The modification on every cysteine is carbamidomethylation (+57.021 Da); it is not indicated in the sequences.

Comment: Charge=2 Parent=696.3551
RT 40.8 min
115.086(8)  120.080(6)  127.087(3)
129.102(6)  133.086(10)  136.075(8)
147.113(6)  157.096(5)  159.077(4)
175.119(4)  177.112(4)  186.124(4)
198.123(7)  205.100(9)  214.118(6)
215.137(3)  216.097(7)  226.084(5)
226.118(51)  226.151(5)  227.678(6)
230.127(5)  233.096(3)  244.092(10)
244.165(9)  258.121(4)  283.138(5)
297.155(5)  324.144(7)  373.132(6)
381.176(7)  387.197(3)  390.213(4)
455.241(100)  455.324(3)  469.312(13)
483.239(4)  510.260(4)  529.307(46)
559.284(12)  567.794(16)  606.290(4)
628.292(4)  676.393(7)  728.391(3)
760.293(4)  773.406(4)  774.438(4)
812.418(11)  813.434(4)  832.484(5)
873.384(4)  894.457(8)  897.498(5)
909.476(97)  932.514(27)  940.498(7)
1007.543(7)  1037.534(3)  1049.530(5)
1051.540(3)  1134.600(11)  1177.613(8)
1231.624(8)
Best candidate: WAPQPPADPGSLR (99%)
Modified residues: none | Molecular formula: C63H94N18O18 | Intensity explained: 58% | Bonds covered: 6 of 12 | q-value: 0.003 | Protein: CD177 antigen (CD177, Q8N6Q3) | Location: 120-132 | Taxon: Homo sapiens | Observed mass: 1390.696 Da | Peptide ends: one end was not made by the enzyme | Stretches of unproven order: W1-A2, P6-D8, P9-L12
Annotation:
  175.119 y1
  198.123 PQ-CO internal
  226.118 PQ internal
  230.127 a2
  258.121 b2
  297.155 APQ internal
  381.176 PPAD internal
  455.241 y9²⁺
  483.239 b4
  510.260 y10-H2O²⁺
  529.307 y5
  559.284 y11-NH3²⁺
  567.794 y11²⁺
  606.290 PQPPAD internal
  812.418 y8
  909.476 y9
  1037.534 y10
  1134.600 y11

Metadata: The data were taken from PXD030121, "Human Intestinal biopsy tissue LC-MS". Sample organism: Homo sapiens. Recorded for this sample: material: colon biopsy tissue; clinical group: severe ulcerative colitis; treatment: none (no infliximab history). Digestion enzyme: trypsin. Fragmentation was carried out by HCD, with Orbitrap Exploris 480 as the instrument.